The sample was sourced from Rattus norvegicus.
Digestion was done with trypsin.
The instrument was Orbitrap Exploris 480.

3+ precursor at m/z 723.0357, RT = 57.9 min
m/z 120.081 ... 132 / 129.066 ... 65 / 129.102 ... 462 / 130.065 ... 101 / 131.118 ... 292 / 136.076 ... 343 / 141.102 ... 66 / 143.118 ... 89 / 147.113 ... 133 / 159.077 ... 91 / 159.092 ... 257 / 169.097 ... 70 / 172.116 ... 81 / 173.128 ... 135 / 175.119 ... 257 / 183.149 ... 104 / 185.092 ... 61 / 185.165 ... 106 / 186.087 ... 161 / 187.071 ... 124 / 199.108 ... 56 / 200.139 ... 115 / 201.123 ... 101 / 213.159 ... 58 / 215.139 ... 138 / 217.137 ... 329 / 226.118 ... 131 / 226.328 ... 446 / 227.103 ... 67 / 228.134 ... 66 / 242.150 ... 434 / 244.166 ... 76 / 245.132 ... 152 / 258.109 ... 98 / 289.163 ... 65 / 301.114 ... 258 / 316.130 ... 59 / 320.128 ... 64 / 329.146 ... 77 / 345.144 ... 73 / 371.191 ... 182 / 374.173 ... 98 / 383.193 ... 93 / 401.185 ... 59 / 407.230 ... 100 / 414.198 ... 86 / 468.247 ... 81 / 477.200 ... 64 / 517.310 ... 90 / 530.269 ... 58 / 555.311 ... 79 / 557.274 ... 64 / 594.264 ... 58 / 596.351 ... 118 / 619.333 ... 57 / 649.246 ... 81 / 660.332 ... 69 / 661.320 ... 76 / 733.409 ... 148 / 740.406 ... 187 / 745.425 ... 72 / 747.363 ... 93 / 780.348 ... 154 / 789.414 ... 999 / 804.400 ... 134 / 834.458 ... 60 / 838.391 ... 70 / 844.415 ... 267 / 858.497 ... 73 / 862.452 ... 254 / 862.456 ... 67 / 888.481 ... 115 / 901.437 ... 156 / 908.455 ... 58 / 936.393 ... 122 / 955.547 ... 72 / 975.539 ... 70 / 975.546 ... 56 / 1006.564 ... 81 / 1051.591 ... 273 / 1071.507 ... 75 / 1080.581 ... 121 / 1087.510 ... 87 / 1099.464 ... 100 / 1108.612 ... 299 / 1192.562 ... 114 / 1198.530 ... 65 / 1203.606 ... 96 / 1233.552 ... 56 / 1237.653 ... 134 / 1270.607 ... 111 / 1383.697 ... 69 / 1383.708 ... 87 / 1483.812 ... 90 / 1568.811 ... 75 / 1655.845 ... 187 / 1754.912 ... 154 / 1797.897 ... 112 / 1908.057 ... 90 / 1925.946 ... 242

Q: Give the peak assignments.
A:
242.150	b2
844.415	y7
175.119	y1
159.092	immonium W
1925.946	y17
901.437	y8
1080.581	b10
1797.897	y16
747.363	y6
1087.510	y9
414.198	y7-NH3²⁺
660.332	y5
289.163	y2
834.458	b8-H2O

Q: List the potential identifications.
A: LQQASRPAIDWGPSLEENR, firm, 99%

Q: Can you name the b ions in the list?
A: b2 and b10.

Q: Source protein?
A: Sodium-dependent proline transporter (Slc6a7, P28573), residues 569 to 587.